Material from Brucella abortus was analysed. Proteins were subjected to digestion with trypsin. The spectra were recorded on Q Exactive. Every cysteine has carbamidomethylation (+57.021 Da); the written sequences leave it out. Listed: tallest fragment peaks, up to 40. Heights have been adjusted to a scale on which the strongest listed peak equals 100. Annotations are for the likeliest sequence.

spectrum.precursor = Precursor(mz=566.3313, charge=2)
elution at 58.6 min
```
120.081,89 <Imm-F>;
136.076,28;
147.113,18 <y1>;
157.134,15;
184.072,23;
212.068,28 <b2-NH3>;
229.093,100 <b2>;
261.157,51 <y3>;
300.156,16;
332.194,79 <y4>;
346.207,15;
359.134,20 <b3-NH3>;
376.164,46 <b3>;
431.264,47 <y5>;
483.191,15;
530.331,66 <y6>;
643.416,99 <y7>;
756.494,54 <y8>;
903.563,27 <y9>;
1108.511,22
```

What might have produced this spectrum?
NNFLLVVAGGK
ID confidence: very high
Other possibilities: -

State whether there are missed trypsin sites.
Missed sites: 0.

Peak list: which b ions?
b2 and b3.

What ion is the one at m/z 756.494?
For m/z 756.494, the assignment is y8: the last 8 residues (LLVVAGGK), charge 1+.